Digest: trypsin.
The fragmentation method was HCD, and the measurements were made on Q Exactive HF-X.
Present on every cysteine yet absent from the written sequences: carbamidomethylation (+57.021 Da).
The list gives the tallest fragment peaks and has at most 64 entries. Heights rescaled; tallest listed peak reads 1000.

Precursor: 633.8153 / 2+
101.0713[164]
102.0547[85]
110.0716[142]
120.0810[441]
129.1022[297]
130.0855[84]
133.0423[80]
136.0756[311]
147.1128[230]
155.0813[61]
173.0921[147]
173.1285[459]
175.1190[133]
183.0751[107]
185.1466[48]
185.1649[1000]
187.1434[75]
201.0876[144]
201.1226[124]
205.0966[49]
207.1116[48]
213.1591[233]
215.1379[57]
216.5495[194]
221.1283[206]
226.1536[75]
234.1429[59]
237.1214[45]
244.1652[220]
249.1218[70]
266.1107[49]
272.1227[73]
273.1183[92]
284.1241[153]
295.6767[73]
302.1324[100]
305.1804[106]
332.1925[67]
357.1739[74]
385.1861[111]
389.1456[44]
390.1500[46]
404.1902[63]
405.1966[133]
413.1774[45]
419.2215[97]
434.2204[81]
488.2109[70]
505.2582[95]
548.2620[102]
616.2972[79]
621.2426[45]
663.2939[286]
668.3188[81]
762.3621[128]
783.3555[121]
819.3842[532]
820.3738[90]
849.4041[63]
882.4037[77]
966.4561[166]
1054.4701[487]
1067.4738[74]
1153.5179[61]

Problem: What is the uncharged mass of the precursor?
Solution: 1265.616 Da. Working: subtract the proton mass 1.00728 from the m/z, then multiply by 2.

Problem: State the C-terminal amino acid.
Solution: The residue is lysine (K).

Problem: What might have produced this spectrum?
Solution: LVGDVDYEAASK (99%)

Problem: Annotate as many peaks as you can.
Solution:
147.11 → y1
234.14 → y2
305.18 → y3
505.26 → y5
668.32 → y6
783.36 → y7
882.40 → y8
1054.47 → y10
1153.52 → y11
213.16 → b2
762.36 → b7
129.10 → y1-H2O
130.09 → y1-NH3
185.16 → a2
272.12 → int VGD
102.05 → imm E
136.08 → imm Y

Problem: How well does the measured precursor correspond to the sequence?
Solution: Calculated m/z: 633.8142; error: +1.7 ppm.

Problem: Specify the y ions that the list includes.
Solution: y1, y2, y3, y5, y6, y7, y8, y10 and y11.

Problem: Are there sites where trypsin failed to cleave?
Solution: None were missed.

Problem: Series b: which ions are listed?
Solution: b2 and b7.